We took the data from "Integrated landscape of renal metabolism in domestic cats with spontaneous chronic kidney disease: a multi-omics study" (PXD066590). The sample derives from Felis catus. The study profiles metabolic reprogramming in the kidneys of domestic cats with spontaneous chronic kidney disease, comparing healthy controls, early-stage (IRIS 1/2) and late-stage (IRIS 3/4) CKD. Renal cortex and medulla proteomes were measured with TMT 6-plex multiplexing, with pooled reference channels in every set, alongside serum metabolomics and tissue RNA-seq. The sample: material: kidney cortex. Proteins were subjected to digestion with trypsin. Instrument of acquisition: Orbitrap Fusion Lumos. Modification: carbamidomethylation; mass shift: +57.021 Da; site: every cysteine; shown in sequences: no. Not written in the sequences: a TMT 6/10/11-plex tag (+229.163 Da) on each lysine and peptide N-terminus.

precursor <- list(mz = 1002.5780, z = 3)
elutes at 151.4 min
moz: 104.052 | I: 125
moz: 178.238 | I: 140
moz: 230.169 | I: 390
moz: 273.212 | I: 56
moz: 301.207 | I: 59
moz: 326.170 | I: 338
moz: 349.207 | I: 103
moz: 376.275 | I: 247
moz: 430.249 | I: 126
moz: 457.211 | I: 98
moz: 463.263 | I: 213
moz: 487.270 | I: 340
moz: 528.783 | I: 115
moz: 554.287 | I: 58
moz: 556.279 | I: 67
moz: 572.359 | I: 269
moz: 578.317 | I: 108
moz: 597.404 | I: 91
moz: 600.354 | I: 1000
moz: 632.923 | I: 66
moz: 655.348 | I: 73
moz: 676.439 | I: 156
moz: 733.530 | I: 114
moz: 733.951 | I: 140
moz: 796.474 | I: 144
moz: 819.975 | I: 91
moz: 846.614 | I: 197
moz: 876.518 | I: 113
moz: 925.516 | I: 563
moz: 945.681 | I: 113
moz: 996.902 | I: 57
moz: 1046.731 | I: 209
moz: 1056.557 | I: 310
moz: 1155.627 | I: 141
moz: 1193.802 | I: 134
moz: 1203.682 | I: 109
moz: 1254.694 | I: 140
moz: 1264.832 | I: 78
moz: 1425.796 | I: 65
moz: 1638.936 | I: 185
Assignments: b4 = 600.354, b7 = 925.516, intact tag = 230.169, b3 = 487.270, int. PVE = 326.170, b8 = 1056.557, a4 = 572.359, y1 = 376.275, y5 = 1046.731, y3 = 846.614, y11 = 1638.936, y8 2+ = 676.439, b6 = 796.474, b9 = 1155.627, b10 = 1254.694, y9 2+ = 733.951, y6 = 1193.802, b2 = 430.249, Imm-M = 104.052, y2 = 733.530, y12 2+ = 876.518, y4 = 945.681, y18 2+ = 1203.682, int. PVEM = 457.211, y11 2+ = 819.975, y6 2+ = 597.404, y7 = 1264.832, int. PVEMVV = 655.348, int. PVEMV = 556.279, y7 2+ = 632.923, b1 = 301.207, precursor-NH3 3+ = 996.902, a1 = 273.212
First choice: AEGIPVEMVVIGDDSAFTVLKK
Confidence: 0.99
Other contenders: n/a
Chemical formula: C128[13C]12H232N27[15N]3O39S | Monoisotopic mass: 3004.7127 Da | Matched intensity: 89% | Bonds covered: 19 of 21 | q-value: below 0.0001